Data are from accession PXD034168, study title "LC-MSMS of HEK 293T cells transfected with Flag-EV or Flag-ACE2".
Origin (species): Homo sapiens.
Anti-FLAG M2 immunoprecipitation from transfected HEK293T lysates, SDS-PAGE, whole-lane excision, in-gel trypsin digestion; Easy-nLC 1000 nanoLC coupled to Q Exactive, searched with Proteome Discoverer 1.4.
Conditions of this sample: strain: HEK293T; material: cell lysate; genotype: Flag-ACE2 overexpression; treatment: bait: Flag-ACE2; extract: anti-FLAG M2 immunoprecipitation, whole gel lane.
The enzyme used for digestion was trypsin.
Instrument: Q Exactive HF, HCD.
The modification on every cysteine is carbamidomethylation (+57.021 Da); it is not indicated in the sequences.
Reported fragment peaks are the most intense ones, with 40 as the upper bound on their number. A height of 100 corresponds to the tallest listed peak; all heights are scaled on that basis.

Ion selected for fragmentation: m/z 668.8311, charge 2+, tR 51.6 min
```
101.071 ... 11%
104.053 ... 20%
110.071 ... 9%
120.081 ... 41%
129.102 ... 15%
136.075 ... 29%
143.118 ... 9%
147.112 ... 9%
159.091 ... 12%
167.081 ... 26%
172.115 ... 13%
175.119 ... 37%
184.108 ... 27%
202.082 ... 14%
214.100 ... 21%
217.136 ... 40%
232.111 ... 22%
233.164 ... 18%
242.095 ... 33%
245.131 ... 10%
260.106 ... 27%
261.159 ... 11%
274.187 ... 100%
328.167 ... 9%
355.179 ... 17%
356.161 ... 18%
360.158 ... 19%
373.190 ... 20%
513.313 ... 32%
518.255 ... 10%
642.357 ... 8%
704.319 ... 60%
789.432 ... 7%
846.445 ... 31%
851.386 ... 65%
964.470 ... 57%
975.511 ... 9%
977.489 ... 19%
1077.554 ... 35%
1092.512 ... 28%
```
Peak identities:
175.119 → y1 +R
274.187 → y2 +V
518.255 → y4 +ED
704.319 → y6 +GE
851.386 → y7 +F
964.470 → y8 +L
1077.554 → y9 +I
260.106 → b2 +QM
373.190 → b3 +I
242.095 → b2-H2O
355.179 → b3-H2O
356.161 → b3-NH3
101.071 → a1
232.111 → a2
217.136 → int(MI-CO)
233.164 → int(LF-CO)
245.131 → int(MI)
261.159 → int(LF)
104.053 → imm(M)
120.081 → imm(F)
Interpretation: QMILFGEEDVR, probability 99%
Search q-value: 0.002; From protein: Angiotensin-converting enzyme 2 (ACE2, Q9BYF1); Termini: one end was not made by the enzyme